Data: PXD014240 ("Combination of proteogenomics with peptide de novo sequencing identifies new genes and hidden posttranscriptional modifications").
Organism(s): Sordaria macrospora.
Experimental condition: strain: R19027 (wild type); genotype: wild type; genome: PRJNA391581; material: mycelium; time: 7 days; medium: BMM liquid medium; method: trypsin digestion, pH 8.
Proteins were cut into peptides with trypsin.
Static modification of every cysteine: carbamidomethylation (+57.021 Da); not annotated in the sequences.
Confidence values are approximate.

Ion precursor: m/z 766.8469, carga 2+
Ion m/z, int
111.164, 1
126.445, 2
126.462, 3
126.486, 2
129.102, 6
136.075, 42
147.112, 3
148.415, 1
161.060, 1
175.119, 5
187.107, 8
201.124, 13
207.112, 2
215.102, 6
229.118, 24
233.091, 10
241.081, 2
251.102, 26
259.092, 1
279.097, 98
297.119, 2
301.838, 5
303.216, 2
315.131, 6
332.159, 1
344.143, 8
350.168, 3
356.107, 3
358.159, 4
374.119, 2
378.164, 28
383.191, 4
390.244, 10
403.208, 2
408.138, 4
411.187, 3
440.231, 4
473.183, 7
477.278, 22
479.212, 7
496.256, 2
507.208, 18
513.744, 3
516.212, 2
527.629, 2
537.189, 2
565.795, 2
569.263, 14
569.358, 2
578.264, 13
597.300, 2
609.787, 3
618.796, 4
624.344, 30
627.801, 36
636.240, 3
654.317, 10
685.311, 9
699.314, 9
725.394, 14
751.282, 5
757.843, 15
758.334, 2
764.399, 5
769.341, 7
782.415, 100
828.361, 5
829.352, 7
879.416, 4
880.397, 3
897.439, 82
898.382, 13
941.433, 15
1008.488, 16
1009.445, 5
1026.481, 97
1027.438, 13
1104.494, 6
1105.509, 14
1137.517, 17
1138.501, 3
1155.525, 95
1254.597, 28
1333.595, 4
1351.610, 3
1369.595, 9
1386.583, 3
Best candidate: YDVEEDGTFSSRK
Confidence in the match: 0.99
Also possible: none found
Modified residues: none | Elemental formula: C65H97N17O26 | Precursor error: +0.1 ppm | Bonds covered: 12 of 12 | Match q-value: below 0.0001 | Source protein: SMP-30/Gluconolactonase/LRE-like region domain-containing protein (SMACR_06848, A0A8S8ZPJ0) | Location: 309-321 | Observed mass: 1531.679 Da | Order taken from the database: none
Ion assignments:
- 147.112: y1
- 303.216: y2
- 390.244: y3
- 477.278: y4
- 624.344: y5
- 725.394: y6
- 782.415: y7
- 897.439: y8
- 1026.481: y9
- 513.744: y9^2
- 1155.525: y10
- 578.264: y10^2
- 1254.597: y11
- 627.801: y11^2
- 685.311: y12^2
- 279.097: b2
- 378.164: b3
- 507.208: b4
- 636.240: b5
- 751.282: b6
- 1386.583: b12
- 129.102: y1-H2O
- 764.399: y7-H2O
- 383.191: y7-NH3^2
- 879.416: y8-H2O
- 1008.488: y9-H2O
- 1009.445: y9-NH3
- 1137.517: y10-H2O
- 1138.501: y10-NH3
- 569.263: y10-H2O^2
- 618.796: y11-H2O^2
- 1351.610: y12-H2O
- 251.102: a2
- 350.168: a3
- 479.212: a4
- 757.843: p-H2O^2
- 758.334: p-NH3^2
- 187.107: internal-DV-CO
- 201.124: internal-VE-CO
- 215.102: internal-DV
- 229.118: internal-VE
- 241.081: internal-EE-H2O
- 259.092: internal-EE
- 344.143: internal-DVE
- 356.107: internal-EED-H2O
- 358.159: internal-VEE
- 374.119: internal-EED
- 136.075: imm Y